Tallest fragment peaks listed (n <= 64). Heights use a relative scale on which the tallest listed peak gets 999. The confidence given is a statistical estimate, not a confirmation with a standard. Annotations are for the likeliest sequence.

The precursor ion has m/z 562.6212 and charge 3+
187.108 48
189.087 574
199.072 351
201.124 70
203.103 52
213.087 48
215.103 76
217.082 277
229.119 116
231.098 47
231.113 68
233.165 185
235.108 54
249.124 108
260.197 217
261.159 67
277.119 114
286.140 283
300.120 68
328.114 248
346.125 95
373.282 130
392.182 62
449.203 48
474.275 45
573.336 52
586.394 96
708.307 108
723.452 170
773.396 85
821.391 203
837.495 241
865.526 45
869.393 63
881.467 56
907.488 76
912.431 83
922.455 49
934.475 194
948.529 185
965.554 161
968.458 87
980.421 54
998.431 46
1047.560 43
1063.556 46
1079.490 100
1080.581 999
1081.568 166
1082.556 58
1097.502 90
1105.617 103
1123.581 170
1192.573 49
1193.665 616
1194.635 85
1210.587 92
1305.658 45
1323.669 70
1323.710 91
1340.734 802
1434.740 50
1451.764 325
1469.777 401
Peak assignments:
260.197 → y_2 +LK
373.282 → y_3 +L
586.394 → y_5 +NV
723.452 → y_6 +H
837.495 → y_7 +N
965.554 → y_8 +Q
1080.581 → y_9 +D
1193.665 → y_10 +I
1340.734 → y_11 +F
1469.777 → y_12 +E
217.082 → b_2 +DT
346.125 → b_3 +E
948.529 → y_8-NH3
1063.556 → y_9-NH3
1323.710 → y_11-NH3
1451.764 → y_12-H2O
199.072 → b_2-H2O
328.114 → b_3-H2O
189.087 → a_2
201.124 → ID-CO internal
203.103 → TE-CO internal
213.087 → TE-H2O internal
229.119 → ID internal
231.098 → TE internal
233.165 → FI-CO internal
249.124 → EF-CO internal
261.159 → FI internal
277.119 → EF internal
Peptide call: DTEFIDQNHNVLLK
Probability correct: 99%
Modified residues: none | Molecular formula: C74H116N20O25 | Precursor error: -0.2 ppm | Neutral mass: 1684.842 Da

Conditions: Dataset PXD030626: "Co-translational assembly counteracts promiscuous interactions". Sample species: Saccharomyces cerevisiae. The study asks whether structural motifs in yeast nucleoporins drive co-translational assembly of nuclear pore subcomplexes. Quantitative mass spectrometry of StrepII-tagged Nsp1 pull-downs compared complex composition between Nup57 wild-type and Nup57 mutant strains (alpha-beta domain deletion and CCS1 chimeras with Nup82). The sample: material: affinity pull-down eluate. Digestion: trypsin. Instrument for these spectra: Orbitrap Fusion Lumos. Peaks come from MaxQuant's processed lists, in which most multiply charged fragments are given as 1+.